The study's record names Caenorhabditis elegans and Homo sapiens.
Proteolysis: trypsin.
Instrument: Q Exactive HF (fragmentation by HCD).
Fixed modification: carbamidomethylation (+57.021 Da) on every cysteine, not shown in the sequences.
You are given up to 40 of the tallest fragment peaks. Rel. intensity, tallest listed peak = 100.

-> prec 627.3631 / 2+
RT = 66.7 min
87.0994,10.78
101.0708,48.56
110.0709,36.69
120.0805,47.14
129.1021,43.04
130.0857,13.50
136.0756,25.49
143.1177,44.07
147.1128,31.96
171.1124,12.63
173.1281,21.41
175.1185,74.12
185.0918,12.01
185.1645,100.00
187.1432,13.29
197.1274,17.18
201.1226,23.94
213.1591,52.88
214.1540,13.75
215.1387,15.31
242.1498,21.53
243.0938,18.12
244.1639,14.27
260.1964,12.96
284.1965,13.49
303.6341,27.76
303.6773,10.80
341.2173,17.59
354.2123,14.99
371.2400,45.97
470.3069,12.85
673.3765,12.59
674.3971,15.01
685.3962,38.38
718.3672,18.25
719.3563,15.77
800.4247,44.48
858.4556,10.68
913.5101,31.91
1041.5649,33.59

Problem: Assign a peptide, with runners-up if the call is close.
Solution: VIQLDTNVPVR (almost certain)

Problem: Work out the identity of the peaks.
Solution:
101.0708 imm Q
175.1185 y1
185.1645 a2
197.1274 internal-VP
213.1591 b2
214.1540 internal-IQ-CO
242.1498 internal-IQ
341.2173 b3
354.2123 y3-NH3
371.2400 y3
470.3069 y4
685.3962 y6
800.4247 y7
913.5101 y8
1041.5649 y9

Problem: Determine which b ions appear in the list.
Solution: b2 and b3.

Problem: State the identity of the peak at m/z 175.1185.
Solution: The ion observed at m/z 175.1185 is y1. It represents the last residue (R), charge 1+.

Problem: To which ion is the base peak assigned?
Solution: m/z 185.1645 represents a2, namely the first 2 residues (VI), charge 1+, minus CO.

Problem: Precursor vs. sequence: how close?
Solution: That is an error of -1.8 ppm, since the calculated m/z is 627.3642.